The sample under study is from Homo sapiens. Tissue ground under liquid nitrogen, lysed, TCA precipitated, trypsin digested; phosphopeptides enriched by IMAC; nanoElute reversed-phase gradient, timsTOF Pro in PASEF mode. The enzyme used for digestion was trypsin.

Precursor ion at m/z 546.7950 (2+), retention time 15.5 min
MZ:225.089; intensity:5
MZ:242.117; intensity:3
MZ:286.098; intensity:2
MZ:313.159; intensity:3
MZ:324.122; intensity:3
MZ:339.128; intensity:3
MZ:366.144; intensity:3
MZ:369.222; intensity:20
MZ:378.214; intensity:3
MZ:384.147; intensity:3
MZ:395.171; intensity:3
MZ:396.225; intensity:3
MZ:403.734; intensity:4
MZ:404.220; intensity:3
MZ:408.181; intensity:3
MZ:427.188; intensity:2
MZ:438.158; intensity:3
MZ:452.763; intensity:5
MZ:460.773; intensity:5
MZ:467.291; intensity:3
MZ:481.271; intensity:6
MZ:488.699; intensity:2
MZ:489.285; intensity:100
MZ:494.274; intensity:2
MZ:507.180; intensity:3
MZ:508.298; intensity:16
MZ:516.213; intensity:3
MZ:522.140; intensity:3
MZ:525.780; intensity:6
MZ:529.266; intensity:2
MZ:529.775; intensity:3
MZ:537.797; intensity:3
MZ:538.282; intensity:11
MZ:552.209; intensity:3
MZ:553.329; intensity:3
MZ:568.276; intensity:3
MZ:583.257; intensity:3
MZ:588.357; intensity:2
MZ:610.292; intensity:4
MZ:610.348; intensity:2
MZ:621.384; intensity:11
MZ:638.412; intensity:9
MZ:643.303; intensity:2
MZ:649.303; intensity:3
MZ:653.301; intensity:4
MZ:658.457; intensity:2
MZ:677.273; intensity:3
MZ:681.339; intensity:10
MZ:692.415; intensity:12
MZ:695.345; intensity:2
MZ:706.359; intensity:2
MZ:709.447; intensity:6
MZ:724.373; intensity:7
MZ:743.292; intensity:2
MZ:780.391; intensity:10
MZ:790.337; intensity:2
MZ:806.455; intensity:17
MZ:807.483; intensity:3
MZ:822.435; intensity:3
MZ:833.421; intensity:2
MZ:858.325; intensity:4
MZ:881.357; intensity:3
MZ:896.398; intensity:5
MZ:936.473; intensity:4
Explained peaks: 369.222 y3 +PPR; 638.412 y5 +LR; 709.447 y6 +A; 460.773 y8++ +PN; 489.285 y9++ +G; 384.147 b4; 568.276 b6 +AL; 724.373 b7 +R; 508.298 y4-NH3; 621.384 y5-NH3; 692.415 y6-NH3; 806.455 y7-NH3; 403.734 y7-NH3++; 366.144 b4-H2O; 438.158 b5-NH3; 706.359 b7-H2O; 242.117 a3; 537.797 parent-H2O++; 538.282 parent-NH3++; 396.225 int PNAL
Call: DGPNALRPPR, 99%
Modified residues: none
Formula: C46H77N17O14
Error: -7.4 ppm
Share of listed intensity explained: 62%
Cleavages seen: 6 of 9
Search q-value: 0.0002
Taxon: Homo sapiens
Residues the ladder does not order: P3-N4, P8-R10